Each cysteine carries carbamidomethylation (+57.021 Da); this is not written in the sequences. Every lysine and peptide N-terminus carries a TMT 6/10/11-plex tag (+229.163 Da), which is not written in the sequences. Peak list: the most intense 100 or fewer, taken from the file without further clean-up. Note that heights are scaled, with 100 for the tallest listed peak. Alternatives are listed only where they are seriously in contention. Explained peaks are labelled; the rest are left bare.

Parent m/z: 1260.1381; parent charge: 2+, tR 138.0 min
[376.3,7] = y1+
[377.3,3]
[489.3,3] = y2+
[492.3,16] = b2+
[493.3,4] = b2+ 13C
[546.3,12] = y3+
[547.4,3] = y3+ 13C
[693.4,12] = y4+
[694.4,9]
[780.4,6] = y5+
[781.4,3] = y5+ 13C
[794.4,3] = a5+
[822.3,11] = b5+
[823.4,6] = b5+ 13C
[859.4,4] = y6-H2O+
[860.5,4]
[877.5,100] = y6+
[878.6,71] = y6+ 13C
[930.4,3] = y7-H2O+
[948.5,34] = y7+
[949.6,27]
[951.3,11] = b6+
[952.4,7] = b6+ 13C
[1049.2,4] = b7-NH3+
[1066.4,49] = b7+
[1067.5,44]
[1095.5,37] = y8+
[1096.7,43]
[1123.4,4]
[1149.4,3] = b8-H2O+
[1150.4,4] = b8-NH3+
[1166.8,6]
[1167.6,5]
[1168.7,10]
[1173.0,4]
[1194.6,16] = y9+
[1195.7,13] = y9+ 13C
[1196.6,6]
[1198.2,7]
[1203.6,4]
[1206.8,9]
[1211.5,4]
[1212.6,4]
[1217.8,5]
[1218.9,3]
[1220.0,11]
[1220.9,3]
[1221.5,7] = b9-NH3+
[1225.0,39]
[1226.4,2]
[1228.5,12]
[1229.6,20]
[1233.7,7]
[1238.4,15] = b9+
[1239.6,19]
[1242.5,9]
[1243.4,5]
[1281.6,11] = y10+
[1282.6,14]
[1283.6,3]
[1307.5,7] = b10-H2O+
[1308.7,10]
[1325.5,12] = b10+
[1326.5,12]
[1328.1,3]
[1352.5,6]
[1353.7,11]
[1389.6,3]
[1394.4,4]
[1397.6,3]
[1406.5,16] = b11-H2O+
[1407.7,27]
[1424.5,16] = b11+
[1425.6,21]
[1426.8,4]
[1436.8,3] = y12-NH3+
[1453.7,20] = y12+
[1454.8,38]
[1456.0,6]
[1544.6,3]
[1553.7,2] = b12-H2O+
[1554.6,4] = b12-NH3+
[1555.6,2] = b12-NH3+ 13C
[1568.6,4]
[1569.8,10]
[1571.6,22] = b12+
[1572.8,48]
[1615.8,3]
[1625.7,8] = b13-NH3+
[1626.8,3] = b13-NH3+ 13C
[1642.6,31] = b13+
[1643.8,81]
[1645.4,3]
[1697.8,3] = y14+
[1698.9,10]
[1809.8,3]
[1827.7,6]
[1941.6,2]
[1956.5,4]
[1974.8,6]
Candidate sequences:
  FDSNEEDTASVFAPSFGLK	99%
Mods: only the fixed ones | Precursor mass error: -0.7 ppm | Intensity explained: 48% | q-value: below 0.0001 | Protein: DNA topoisomerase 2-beta (Top2b, Q64511) | Position in protein: 1451-1469 | Protein's organism: Mus musculus | Neutral mass: 2518.262 Da | Order taken from the database: F1-D2, S3-E5, T8-A9

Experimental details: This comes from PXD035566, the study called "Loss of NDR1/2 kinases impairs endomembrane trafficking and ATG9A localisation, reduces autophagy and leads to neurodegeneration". Sample from Mus musculus. The sample: strain: C57BL/6J background; material: hippocampus; time: postnatal day 20; extract: total proteome (phospho-enrichment flow-through), high-pH reversed-phase fraction; tmt mix: 5 control and 5 Ndr1/2 double knockout hippocampi; fraction: high-pH fraction 4. Enzyme used for proteolysis: trypsin. Spectra were recorded on Orbitrap Eclipse using CID fragmentation. Fragment masses are of low resolution, good to about 0.5 m/z.